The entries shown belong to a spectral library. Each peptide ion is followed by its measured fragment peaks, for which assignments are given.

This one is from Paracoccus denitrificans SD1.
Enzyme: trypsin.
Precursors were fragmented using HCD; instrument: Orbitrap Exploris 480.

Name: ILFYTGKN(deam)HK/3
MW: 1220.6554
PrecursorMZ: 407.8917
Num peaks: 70
86.10 100 imm. L/I
104.05 2
110.07 7 imm. H
115.09 2
120.08 26 imm. F
129.10 15 y1-H2O
130.09 8 y1-NH3
136.08 58 imm. Y
143.12 7
147.11 12 y1
156.08 2
171.11 4
173.13 7
175.12 5
177.10 3
185.17 2
191.12 1
199.18 25 a2
201.12 4
227.18 7 b2
233.16 14 internal-LF-CO
253.13 6
259.14 2
261.16 7 internal-LF
266.16 5 y2-H2O
276.17 3
283.14 20 internal-FY-CO
284.17 19 y2
287.17 1 internal-TGK
288.20 4
299.14 23
311.14 4 internal-FY
327.13 5
334.18 4 y6-H2O^2
343.19 2 y6^2
375.23 7
381.19 3 y3-H2O
399.20 5 y3
415.71 2 y7-H2O^2
416.21 3
423.23 1
424.72 6 y7^2
480.24 2
488.32 34
489.25 6 y8-H2O^2
498.25 5 y8^2
512.26 2
539.26 2
545.79 3 y9-H2O^2
554.79 4 y9^2
566.30 2
570.32 3
584.31 3 y5
586.30 2
588.28 2
611.33 2
613.27 2
641.39 2
643.32 2
651.38 12
667.35 6 y6-H2O
669.38 3
685.36 10 y6
712.33 2
714.35 2
715.37 3
830.41 4 y7-H2O
831.40 1 y7-NH3
848.42 6 y7
849.41 4
How sure: firm, 99%

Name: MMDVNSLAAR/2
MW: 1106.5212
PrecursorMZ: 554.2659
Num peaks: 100
82.04 3
84.05 6
84.08 9
86.10 63 imm. L/I
93.94 3
97.36 6
101.07 3
102.06 6
104.05 69 imm. M
110.07 13
120.08 11
129.10 13
130.09 2
131.08 2
133.06 7
136.08 7
141.10 3
142.07 9
143.12 3
147.11 3
157.13 43
159.08 3
159.11 22
171.11 7
175.09 6
175.12 37 y1
183.15 5
185.11 2
185.13 46
187.07 6
187.09 51
187.11 29
190.07 9
195.09 2
201.12 6
203.08 3
212.10 2
213.09 3
221.13 3
232.14 15
235.09 42 a2
240.13 11
246.16 6 y2
247.07 8
254.15 31 internal-SLA-H2O
258.14 8
263.09 14 b2
272.16 27 internal-SLA
288.20 3
317.19 7 y3
325.19 2
325.22 7
329.18 9
334.17 6
343.23 7
346.14 2 internal-MDV
353.22 14
369.69 20
371.23 3
378.11 24 b3
382.21 3
419.22 10
424.25 2
430.28 6 y4
449.19 5
453.73 7
460.25 3
462.74 24
466.25 10
491.26 3
498.26 9
517.31 13 y5
523.27 11
545.79 9
573.33 2
610.31 12
614.33 3 y6-NH3
626.36 3
627.37 3
631.35 37 y6
667.33 70
692.35 6
713.41 2
720.35 3
730.42 23 y7
735.35 2
738.36 100
805.39 2
816.49 3
828.42 3 y8-NH3
833.41 3
837.43 18
845.45 75 y8
860.41 2
904.45 2
905.42 3
922.42 17
924.46 38
976.49 23 y9
995.50 11
How sure: firm, 99%